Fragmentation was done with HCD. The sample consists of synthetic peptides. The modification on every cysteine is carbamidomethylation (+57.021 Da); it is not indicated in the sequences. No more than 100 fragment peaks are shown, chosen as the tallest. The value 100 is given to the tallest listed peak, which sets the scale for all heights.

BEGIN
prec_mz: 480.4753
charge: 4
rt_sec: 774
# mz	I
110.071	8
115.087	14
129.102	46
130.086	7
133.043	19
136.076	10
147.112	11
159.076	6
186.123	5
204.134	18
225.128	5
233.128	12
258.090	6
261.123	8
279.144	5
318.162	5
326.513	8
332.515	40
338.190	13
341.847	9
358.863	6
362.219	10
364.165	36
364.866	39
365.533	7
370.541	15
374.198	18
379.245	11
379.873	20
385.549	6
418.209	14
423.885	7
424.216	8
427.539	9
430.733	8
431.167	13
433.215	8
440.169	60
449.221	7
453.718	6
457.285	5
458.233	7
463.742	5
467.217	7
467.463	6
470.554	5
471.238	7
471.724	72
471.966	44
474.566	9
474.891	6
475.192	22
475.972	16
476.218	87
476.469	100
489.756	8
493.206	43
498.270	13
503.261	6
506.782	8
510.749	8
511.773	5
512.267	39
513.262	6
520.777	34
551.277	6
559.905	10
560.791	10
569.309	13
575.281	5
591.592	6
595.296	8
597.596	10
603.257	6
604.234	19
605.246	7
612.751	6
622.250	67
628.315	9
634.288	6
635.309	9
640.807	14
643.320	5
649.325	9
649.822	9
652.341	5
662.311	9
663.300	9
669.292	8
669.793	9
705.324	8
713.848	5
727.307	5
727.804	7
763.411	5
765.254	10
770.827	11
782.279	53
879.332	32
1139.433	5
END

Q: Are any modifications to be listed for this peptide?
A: The answer is no.

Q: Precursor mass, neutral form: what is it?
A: 1917.872 Da, the result of (m/z minus 1.00728) times 4.

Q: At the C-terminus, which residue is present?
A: Lysine, written K.

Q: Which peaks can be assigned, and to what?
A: 110.071 = imm(H); 129.102 = y1-H2O; 130.086 = y1-NH3; 133.043 = imm(C(cam)); 136.076 = imm(Y); 147.112 = y1; 186.123 = y2-H2O; 204.134 = y2; 225.128 = b4-NH3++; 233.128 = PY-CO internal; 258.090 = PC internal; 261.123 = PY internal; 318.162 = b6-NH3++; 362.219 = b3-NH3; 364.165 = y3; 379.245 = b3; 379.873 = b10+++; 430.733 = b8-NH3++; 431.167 = y7-H2O++; 433.215 = b11+++; 440.169 = y7++; 475.192 = y4-H2O; 475.972 = p-H2O++++; 476.218 = p-NH3++++; 476.469 = p-NH3++++ 13C; 493.206 = y4; 511.773 = b9-H2O++; 512.267 = b9-NH3++; 520.777 = b9++; 559.905 = y14+++; 560.791 = b10-NH3++; 569.309 = b10++; 591.592 = b15+++; 597.596 = y15+++; 604.234 = y5-H2O; 622.250 = y5; 635.309 = b6-NH3; 640.807 = b11-NH3++; 649.325 = b11++; 649.822 = b11++ 13C; 652.341 = b6; 705.324 = b12-NH3++; 713.848 = b12++; 727.307 = y12++; 727.804 = y12++ 13C; 763.411 = b7-NH3; 765.254 = y6-NH3; 770.827 = y13++; 782.279 = y6; 879.332 = y7

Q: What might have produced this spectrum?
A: KIHSGEKPYPCEECGK
Chance of being right: 99%